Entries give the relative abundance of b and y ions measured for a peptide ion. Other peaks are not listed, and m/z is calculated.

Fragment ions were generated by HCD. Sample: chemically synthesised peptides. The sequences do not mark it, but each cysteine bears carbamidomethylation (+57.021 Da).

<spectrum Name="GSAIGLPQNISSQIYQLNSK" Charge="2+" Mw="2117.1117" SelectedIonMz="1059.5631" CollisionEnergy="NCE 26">
<ms2>
<Peak mass="147.113" intensity="1" assignment="y1"/>
<Peak mass="216.098" intensity="5" assignment="b3"/>
<Peak mass="234.145" intensity="6" assignment="y2"/>
<Peak mass="329.182" intensity="6" assignment="b4"/>
<Peak mass="348.188" intensity="15" assignment="y3"/>
<Peak mass="386.203" intensity="35" assignment="b5"/>
<Peak mass="461.272" intensity="13" assignment="y4"/>
<Peak mass="499.287" intensity="24" assignment="b6"/>
<Peak mass="589.330" intensity="11" assignment="y5"/>
<Peak mass="596.340" intensity="1" assignment="b7"/>
<Peak mass="724.399" intensity="2" assignment="b8"/>
<Peak mass="752.394" intensity="20" assignment="y6"/>
<Peak mass="810.423" intensity="100" assignment="y14^2+"/>
<Peak mass="838.442" intensity="3" assignment="b9"/>
<Peak mass="865.478" intensity="8" assignment="y7"/>
<Peak mass="866.965" intensity="9" assignment="y15^2+"/>
<Peak mass="895.476" intensity="5" assignment="y16^2+"/>
<Peak mass="951.526" intensity="7" assignment="b10"/>
<Peak mass="952.018" intensity="5" assignment="y17^2+"/>
<Peak mass="987.536" intensity="2" assignment="y18^2+"/>
<Peak mass="993.536" intensity="5" assignment="y8"/>
<Peak mass="1038.558" intensity="2" assignment="b11"/>
<Peak mass="1080.568" intensity="9" assignment="y9"/>
<Peak mass="1167.600" intensity="30" assignment="y10"/>
<Peak mass="1253.648" intensity="1" assignment="b13"/>
<Peak mass="1280.684" intensity="8" assignment="y11"/>
<Peak mass="1366.733" intensity="2" assignment="b14"/>
<Peak mass="1394.727" intensity="10" assignment="y12"/>
<Peak mass="1522.786" intensity="3" assignment="y13"/>
<Peak mass="1529.796" intensity="1" assignment="b15"/>
<Peak mass="1619.839" intensity="80" assignment="y14"/>
<Peak mass="1732.923" intensity="1" assignment="y15"/>
<Peak mass="1789.944" intensity="7" assignment="y16"/>
</ms2>
</spectrum>

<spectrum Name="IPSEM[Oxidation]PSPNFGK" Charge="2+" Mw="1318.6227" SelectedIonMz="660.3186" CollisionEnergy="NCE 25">
<ms2>
<Peak mass="147.113" intensity="2" assignment="y1"/>
<Peak mass="204.134" intensity="6" assignment="y2"/>
<Peak mass="211.144" intensity="6" assignment="b2"/>
<Peak mass="298.176" intensity="2" assignment="b3"/>
<Peak mass="351.203" intensity="3" assignment="y3"/>
<Peak mass="427.219" intensity="4" assignment="b4"/>
<Peak mass="447.213" intensity="1" assignment="y8^2+"/>
<Peak mass="555.250" intensity="2" assignment="y10^2+"/>
<Peak mass="562.298" intensity="5" assignment="y5"/>
<Peak mass="574.254" intensity="9" assignment="b5"/>
<Peak mass="603.777" intensity="100" assignment="y11^2+"/>
<Peak mass="649.330" intensity="1" assignment="y6"/>
<Peak mass="746.383" intensity="23" assignment="y7"/>
<Peak mass="758.339" intensity="3" assignment="b7"/>
<Peak mass="893.419" intensity="5" assignment="y8"/>
<Peak mass="969.435" intensity="2" assignment="b9"/>
<Peak mass="1022.461" intensity="3" assignment="y9"/>
<Peak mass="1109.493" intensity="10" assignment="y10"/>
<Peak mass="1116.503" intensity="3" assignment="b10"/>
<Peak mass="1206.546" intensity="3" assignment="y11"/>
</ms2>
</spectrum>

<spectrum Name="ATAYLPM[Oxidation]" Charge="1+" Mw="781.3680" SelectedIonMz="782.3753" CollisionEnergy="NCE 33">
<ms2>
<Peak mass="166.053" intensity="8" assignment="y1"/>
<Peak mass="173.092" intensity="2" assignment="b2"/>
<Peak mass="244.129" intensity="4" assignment="b3"/>
<Peak mass="263.106" intensity="100" assignment="y2"/>
<Peak mass="376.190" intensity="7" assignment="y3"/>
<Peak mass="407.193" intensity="7" assignment="b4"/>
<Peak mass="520.277" intensity="1" assignment="b5"/>
</ms2>
</spectrum>

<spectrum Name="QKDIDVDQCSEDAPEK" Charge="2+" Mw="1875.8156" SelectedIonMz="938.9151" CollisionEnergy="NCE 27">
<ms2>
<Peak mass="147.113" intensity="14" assignment="y1"/>
<Peak mass="372.188" intensity="14" assignment="b3"/>
<Peak mass="373.208" intensity="100" assignment="y3"/>
<Peak mass="444.245" intensity="98" assignment="y4"/>
<Peak mass="485.272" intensity="12" assignment="b4"/>
<Peak mass="559.272" intensity="24" assignment="y5"/>
<Peak mass="600.299" intensity="12" assignment="b5"/>
<Peak mass="688.315" intensity="8" assignment="y6"/>
<Peak mass="699.367" intensity="11" assignment="b6"/>
<Peak mass="775.347" intensity="24" assignment="y7"/>
<Peak mass="814.394" intensity="19" assignment="b7"/>
<Peak mass="874.886" intensity="12" assignment="y15^2+"/>
<Peak mass="935.378" intensity="30" assignment="y8"/>
<Peak mass="1063.436" intensity="49" assignment="y9"/>
<Peak mass="1178.463" intensity="97" assignment="y10"/>
<Peak mass="1277.531" intensity="49" assignment="y11"/>
<Peak mass="1392.558" intensity="83" assignment="y12"/>
<Peak mass="1433.585" intensity="23" assignment="b12"/>
<Peak mass="1504.622" intensity="19" assignment="b13"/>
<Peak mass="1505.642" intensity="33" assignment="y13"/>
<Peak mass="1620.669" intensity="65" assignment="y14"/>
</ms2>
</spectrum>

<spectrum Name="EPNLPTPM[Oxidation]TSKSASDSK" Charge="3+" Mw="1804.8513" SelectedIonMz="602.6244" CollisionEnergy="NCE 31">
<ms2>
<Peak mass="147.113" intensity="4" assignment="y1"/>
<Peak mass="234.145" intensity="20" assignment="y2"/>
<Peak mass="341.146" intensity="3" assignment="b3"/>
<Peak mass="454.230" intensity="2" assignment="b4"/>
<Peak mass="529.245" intensity="2" assignment="y10^2+"/>
<Peak mass="577.772" intensity="100" assignment="y11^2+"/>
<Peak mass="594.273" intensity="4" assignment="y6"/>
<Peak mass="628.295" intensity="14" assignment="y12^2+"/>
<Peak mass="676.822" intensity="68" assignment="y13^2+"/>
<Peak mass="722.368" intensity="2" assignment="y7"/>
<Peak mass="733.364" intensity="5" assignment="y14^2+"/>
<Peak mass="790.385" intensity="3" assignment="y15^2+"/>
<Peak mass="809.400" intensity="3" assignment="y8"/>
<Peak mass="910.448" intensity="6" assignment="y9"/>
<Peak mass="1057.483" intensity="2" assignment="y10"/>
<Peak mass="1154.536" intensity="8" assignment="y11"/>
</ms2>
</spectrum>